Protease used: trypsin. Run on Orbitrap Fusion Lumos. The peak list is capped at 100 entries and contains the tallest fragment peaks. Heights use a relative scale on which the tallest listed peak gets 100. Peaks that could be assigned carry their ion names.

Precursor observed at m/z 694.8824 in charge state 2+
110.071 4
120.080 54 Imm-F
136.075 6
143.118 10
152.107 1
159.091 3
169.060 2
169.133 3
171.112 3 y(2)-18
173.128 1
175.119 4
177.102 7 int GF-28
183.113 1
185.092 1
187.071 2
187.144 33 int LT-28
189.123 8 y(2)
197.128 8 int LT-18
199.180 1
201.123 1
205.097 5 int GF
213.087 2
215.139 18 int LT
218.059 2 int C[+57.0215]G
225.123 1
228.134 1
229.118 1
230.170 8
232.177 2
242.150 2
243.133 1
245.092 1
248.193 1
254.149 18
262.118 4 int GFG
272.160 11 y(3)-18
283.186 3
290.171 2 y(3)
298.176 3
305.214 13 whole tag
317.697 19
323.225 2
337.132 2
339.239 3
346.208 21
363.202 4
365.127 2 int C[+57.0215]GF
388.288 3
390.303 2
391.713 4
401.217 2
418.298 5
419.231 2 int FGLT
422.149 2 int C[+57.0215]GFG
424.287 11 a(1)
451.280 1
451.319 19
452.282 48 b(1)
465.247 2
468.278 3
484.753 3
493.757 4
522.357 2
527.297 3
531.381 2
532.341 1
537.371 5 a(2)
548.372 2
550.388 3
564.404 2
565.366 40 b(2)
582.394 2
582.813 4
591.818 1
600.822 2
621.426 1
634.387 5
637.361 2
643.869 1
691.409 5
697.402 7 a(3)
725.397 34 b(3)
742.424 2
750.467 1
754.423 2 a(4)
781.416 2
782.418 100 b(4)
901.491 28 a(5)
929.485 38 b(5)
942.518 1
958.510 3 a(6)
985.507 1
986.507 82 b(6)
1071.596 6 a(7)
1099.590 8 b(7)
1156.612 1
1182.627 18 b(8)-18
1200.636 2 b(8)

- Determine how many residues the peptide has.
  It contains 10 residues.

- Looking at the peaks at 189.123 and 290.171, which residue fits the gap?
  The residue mass of threonine (T) is 101.048, which matches the gap of 101.048.

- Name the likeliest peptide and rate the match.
  [+304.2071]-FLC[+57.0215]GFGLTIG (prob. 99%)

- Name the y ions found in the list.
  y2 and y3.

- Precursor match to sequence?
  Calculated m/z: 694.8820; error: +0.6 ppm.